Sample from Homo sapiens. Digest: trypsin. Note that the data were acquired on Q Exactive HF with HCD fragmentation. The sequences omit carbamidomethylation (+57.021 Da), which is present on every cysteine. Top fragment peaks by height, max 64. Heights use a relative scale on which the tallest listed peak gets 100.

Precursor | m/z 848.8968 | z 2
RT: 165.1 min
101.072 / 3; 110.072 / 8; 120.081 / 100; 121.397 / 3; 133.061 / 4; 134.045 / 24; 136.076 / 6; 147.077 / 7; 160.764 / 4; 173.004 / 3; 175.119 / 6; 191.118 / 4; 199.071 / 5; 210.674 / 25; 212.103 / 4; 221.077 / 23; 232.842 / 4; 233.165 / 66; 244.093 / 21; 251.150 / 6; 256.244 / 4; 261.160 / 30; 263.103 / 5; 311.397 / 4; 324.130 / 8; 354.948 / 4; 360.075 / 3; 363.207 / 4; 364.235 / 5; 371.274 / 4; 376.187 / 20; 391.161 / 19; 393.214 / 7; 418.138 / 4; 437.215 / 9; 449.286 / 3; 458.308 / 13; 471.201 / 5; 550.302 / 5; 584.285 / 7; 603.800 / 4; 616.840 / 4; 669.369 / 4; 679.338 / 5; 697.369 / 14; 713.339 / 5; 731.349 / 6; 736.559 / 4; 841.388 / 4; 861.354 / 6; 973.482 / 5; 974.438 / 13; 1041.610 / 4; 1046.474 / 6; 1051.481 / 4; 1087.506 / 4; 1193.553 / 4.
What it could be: {"LFDQFFGEHLLESD": "99%"}
PTMs: none; Error: +0.6 ppm; Explained intensity: 62%; Bond coverage: 6 of 13; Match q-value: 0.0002; Protein: Alpha-crystallin B chain (CRYAB, P02511); Protein's organism: Homo sapiens; Precursor neutral mass: 1695.779 Da; Peptide ends: one end was not made by the enzyme; Stretches of unproven order: L1-F2, F6-E12
Peak assignments:
101.072 / 3 (imm(Q)); 110.072 / 8 (imm(H)); 120.081 / 100 (imm(F)); 121.397 / 3 (?); 133.061 / 4 (?); 134.045 / 24 (y1); 136.076 / 6 (?); 147.077 / 7 (?); 160.764 / 4 (?); 173.004 / 3 (?); 175.119 / 6 (?); 191.118 / 4 (?); 199.071 / 5 (?); 210.674 / 25 (?); 212.103 / 4 (?); 221.077 / 23 (y2); 232.842 / 4 (?); 233.165 / 66 (a2); 244.093 / 21 (int. DQ); 251.150 / 6 (int. HL); 256.244 / 4 (?); 261.160 / 30 (b2); 263.103 / 5 (int. FD); 311.397 / 4 (?); 324.130 / 8 (int. GEH); 354.948 / 4 (?); 360.075 / 3 (?); 363.207 / 4 (?); 364.235 / 5 (int. HLL); 371.274 / 4 (?); 376.187 / 20 (b3); 391.161 / 19 (int. FDQ); 393.214 / 7 (?); 418.138 / 4 (?); 437.215 / 9 (int. GEHL); 449.286 / 3 (?); 458.308 / 13 (?); 471.201 / 5 (int. FGEH); 550.302 / 5 (?); 584.285 / 7 (?); 603.800 / 4 (?); 616.840 / 4 (?); 669.369 / 4 (?); 679.338 / 5 (?); 697.369 / 14 (?); 713.339 / 5 (?); 731.349 / 6 (?); 736.559 / 4 (?); 841.388 / 4 (?); 861.354 / 6 (?); 973.482 / 5 (?); 974.438 / 13 (?); 1041.610 / 4 (?); 1046.474 / 6 (y9); 1051.481 / 4 (?); 1087.506 / 4 (?); 1193.553 / 4 (y10).